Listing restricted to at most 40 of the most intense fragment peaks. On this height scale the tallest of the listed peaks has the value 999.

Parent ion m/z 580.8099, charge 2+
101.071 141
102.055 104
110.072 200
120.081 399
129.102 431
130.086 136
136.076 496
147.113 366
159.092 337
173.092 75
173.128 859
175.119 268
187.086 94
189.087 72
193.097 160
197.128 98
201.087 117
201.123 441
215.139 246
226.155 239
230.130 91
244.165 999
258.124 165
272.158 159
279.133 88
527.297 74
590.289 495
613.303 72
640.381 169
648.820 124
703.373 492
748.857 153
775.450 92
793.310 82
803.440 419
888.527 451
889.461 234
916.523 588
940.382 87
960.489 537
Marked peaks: y(1) at 175.12, y(5) at 590.29, y(6) at 703.37, y(7) at 889.46, y(8) at 960.49, b(2) at 201.12, b(3) at 272.16, a(2) at 173.13, a(3) at 244.17, int. AW-CO at 230.13, int. AW at 258.12, imm. Q at 101.07, imm. E at 102.06, imm. W at 159.09
Candidate sequences:
1. TVAWLGTQER	confident
Molecular formula: C51H81N15O16
Calculated monoisotopic mass: 1159.5986 Da
Precursor mass error: +5.7 ppm
Protein: Protein NDNF (NDNF, Q8TB73)
Location: 466-475
Observed mass: 1159.605 Da

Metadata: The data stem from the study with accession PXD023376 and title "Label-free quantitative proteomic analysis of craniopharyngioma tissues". organism=Homo sapiens. Label-free proteomic comparison of the two craniopharyngioma subtypes, adamantinomatous (ACP) and papillary (PCP), using frozen tumor tissue. Six ACP and six PCP tumors were each analysed by single-run LC-MS/MS to find subtype-associated protein changes. Conditions of this sample: material: tumor tissue; clinical group: adamantinomatous craniopharyngioma. The peptides come from proteins digested with trypsin. Spectra were acquired by HCD fragmentation; the instrument was Q Exactive Plus.